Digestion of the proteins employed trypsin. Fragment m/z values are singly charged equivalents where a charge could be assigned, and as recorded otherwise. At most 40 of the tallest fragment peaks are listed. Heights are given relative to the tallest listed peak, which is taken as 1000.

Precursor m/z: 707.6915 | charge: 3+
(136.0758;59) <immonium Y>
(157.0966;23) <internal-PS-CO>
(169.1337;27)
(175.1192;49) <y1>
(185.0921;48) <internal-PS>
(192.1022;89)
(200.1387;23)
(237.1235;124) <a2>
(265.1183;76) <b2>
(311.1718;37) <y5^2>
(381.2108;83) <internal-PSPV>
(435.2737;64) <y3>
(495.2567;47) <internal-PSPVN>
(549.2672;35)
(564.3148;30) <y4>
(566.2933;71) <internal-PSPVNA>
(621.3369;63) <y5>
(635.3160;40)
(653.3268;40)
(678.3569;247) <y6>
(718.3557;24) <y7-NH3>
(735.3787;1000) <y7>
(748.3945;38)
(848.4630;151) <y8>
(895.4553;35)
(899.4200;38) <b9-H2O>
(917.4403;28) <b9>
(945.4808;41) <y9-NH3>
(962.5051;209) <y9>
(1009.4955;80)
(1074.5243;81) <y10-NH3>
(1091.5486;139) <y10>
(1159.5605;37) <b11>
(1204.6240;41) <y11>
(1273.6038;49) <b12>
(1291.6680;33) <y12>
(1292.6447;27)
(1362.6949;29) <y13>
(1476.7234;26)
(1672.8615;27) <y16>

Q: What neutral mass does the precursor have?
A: First m/z − 1.00728, then × 3: 2120.053 Da.

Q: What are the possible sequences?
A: YTPSPVNASLENLGGGEFLR
Est. probability: 99%

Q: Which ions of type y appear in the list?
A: y1, y3, y4, y5, y6, y7, y8, y9, y10, y11, y12, y13 and y16.

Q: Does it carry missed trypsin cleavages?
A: None.